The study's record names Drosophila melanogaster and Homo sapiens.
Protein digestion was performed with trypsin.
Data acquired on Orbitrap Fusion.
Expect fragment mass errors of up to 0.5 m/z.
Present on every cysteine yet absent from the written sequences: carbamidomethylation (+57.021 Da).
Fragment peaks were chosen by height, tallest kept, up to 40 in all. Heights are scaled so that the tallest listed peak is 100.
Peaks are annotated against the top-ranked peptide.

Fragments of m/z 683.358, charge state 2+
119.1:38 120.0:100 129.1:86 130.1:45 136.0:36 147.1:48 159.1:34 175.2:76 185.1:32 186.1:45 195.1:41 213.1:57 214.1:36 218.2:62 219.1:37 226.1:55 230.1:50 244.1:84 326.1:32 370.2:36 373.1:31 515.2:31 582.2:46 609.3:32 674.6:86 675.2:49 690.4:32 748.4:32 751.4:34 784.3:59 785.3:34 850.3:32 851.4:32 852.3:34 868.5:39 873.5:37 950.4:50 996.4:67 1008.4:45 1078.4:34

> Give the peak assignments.
ion	m/z
y(1) +R	175.2
y(6)	784.3
y(8) +PD	996.4
b(3) +NVR	370.2
b(5) +PD	582.2
b(9)	1078.4
a(2)	186.1
precursor-H2O 2+	674.6
imm F	120.0
y(6) 13C	785.3

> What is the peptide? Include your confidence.
NVRPDAFFMLR
Conf.: 99%

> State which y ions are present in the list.
y1, y6 and y8.

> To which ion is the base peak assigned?
Ion: imm F. m/z: 120.0. Corresponds to the immonium ion of phenylalanine.

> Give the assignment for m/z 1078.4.
m/z 1078.4 represents b(9), namely the first 9 residues (NVRPDAFFM), charge 1+.